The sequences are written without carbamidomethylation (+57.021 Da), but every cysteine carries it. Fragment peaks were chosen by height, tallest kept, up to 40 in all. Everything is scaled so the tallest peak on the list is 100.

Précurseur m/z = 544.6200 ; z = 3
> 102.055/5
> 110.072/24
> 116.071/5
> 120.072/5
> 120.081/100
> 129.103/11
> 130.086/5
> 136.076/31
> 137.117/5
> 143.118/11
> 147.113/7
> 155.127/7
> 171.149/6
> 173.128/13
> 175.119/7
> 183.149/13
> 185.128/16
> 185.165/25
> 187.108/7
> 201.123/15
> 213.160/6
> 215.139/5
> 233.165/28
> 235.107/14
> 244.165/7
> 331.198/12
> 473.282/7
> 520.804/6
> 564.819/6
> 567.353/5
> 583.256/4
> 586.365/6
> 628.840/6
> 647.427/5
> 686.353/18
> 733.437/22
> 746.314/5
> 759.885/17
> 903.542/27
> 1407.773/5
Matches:
  LFN[Deamidated]ESHGIFLGLQR	90%
Error: -5.2 ppm
Share of listed intensity explained: 52%
Bond coverage: 9 of 13
From protein: Nuclear pore complex protein Nup85 (NUP85, Q9BW27)
Position in protein: 71-84
Organism: Homo sapiens
Observed mass: 1630.838 Da
Matched peaks: y1 (175.119); y4 (473.282); y5 (586.365); y6 (733.437); y8 (903.542); y9²⁺ (520.804); y11²⁺ (628.840); y12²⁺ (686.353); y13²⁺ (759.885); a2 (233.165); immonium E (102.055); immonium H (110.072); immonium F (120.081)

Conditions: Sample organism: Homo sapiens. The sample: material: formalin-fixed paraffin-embedded tumor tissue; clinical group: diffuse large B-cell lymphoma; mixed: patient tumor and super-SILAC cell line standard; extract: tryptic peptides, strong anion exchange fractionation. The proteins had been digested by trypsin. Fragmentation used: HCD.